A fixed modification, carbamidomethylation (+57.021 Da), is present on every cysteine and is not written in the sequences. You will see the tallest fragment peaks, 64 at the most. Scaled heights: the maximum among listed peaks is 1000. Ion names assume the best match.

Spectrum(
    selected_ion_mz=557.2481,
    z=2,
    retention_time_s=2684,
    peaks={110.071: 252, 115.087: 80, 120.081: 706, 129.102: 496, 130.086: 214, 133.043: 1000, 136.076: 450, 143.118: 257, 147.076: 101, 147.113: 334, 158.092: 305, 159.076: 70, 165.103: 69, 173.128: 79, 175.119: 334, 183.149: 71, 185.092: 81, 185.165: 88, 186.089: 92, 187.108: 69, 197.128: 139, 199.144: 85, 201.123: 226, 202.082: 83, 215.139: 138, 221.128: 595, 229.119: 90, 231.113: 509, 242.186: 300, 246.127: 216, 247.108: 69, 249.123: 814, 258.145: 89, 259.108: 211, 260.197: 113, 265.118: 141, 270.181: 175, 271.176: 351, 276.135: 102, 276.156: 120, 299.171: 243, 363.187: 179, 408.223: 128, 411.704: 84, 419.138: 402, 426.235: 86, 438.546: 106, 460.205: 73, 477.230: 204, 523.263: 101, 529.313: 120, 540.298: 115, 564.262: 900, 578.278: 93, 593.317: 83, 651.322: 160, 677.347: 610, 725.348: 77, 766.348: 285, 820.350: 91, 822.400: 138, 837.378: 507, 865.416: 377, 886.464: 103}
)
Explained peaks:
147.11,y_1 +K
276.16,y_2 +E
363.19,y_3 +S
477.23,y_4 +N
564.26,y_5 +S
677.35,y_6 +L
837.38,y_7 +C
129.10,y_1-H2O
130.09,y_1-NH3
258.15,y_2-H2O
460.21,y_4-NH3
820.35,y_7-NH3
259.11,b_2-H2O
419.14,b_3-H2O
249.12,a_2
120.08,imm F
133.04,imm C(cam)
Best match: EFCLSNSEK, 0.99
Mods: only the fixed ones
Intensity explained: 46%
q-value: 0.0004
Protein: Palmitoyltransferase ZDHHC20 (ZDHHC20, Q0VC89)
Taxon: Bos taurus
Observed mass: 1112.482 Da
Residues the ladder does not order: E1-F2
Likely interfering peptide: TFVDQYGQR [z=2] - y_1 175.12, y_4 523.26, y_5 651.32, y_6 766.35, y_7 865.42

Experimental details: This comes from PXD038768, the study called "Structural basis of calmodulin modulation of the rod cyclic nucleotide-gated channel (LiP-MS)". Organism of origin: Bos taurus. Conditions of this sample: material: rod outer segment membranes. Enzyme used for proteolysis: trypsin. Fragment spectra were generated by HCD and measured on Orbitrap Exploris 480.